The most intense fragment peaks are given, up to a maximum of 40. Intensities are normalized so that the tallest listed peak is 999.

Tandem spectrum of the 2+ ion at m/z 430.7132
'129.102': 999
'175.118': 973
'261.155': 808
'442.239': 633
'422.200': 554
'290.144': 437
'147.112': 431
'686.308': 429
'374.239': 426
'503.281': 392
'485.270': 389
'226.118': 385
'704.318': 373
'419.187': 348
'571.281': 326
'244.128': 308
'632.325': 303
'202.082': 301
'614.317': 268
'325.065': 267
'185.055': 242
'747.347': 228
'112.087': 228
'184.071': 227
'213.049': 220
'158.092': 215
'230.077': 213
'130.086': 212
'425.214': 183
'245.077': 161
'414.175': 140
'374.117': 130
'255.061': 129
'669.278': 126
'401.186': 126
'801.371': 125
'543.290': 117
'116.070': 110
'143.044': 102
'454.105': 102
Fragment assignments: y1 (175.118) | y2 (290.144) | y3 (419.187) | y6 (704.318) | b4 (442.239) | b5 (571.281) | b6 (686.308) | y1-NH3 (158.092) | b4-NH3 (425.214) | b6-NH3 (669.278) | a5 (543.290) | precursor-NH3^2 (422.200) | imm(R-NH3) (112.087)
Peptide call: RGLDEDR
Probability correct: 0.98
Chemical formula: C33H57N13O14
Theoretical neutral mass: 859.4148 Da
Intensity explained: 39%
Bond coverage: 4 of 6
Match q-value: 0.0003
Protein's organism: Homo sapiens
Stretches of unproven order: G2-D4
Probable co-eluting peptide: NDEELNK (2+, m/z 431.20): y1 (147.112) | b2 (230.077) | y2 (261.155) | y3 (374.239) | y4 (503.281) | y5 (632.325) | y6 (747.347)

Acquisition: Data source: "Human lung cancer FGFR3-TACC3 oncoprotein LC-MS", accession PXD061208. Taxonomy: Homo sapiens. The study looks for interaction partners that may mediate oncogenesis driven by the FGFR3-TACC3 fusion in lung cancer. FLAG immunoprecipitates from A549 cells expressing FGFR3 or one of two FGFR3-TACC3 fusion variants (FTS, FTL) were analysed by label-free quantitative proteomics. Experimental condition: strain: A549; material: cell lysate immunoprecipitate; genotype: FGFR3 overexpression; extract: anti-FLAG immunoprecipitation. Proteins were proteolysed with trypsin. Acquisition details: instrument Orbitrap Exploris 480, fragmentation HCD.